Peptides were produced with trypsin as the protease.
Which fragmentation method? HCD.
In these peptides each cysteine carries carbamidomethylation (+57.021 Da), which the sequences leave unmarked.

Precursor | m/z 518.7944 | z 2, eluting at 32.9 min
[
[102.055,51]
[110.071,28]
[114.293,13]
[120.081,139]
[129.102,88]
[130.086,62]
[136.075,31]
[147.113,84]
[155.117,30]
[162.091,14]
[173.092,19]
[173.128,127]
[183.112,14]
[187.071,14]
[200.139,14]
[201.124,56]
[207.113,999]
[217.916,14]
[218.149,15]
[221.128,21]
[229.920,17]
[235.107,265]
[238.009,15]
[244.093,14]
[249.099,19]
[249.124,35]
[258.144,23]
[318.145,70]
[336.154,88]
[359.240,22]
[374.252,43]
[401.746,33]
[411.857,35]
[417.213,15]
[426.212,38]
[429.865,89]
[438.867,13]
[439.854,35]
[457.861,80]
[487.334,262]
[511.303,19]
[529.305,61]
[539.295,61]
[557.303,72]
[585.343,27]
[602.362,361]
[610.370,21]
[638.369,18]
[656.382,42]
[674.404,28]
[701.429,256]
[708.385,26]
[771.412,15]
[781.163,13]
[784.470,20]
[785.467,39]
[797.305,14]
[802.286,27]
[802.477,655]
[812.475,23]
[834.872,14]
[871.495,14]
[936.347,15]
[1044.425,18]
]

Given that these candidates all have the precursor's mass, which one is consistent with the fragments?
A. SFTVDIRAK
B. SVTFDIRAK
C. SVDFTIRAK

The answer is A. For the b and y ions, the match counts are 10 for A, 5 for B and 4 for C.

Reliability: 99%
Peak identities:
y1: 147.113
y2: 218.149
y3: 374.252
y4: 487.334
y5: 602.362
y6: 701.429
y7: 802.477
y7 2+: 401.746
b2: 235.107
b3: 336.154
y1-H2O: 129.102
y1-NH3: 130.086
y2-H2O: 200.139
y2-NH3: 201.124
y5-NH3: 585.343
y7-H2O: 784.470
b3-H2O: 318.145
b4-H2O: 417.213
a2: 207.113
int FT-CO: 221.128
int FT: 249.124
imm F: 120.081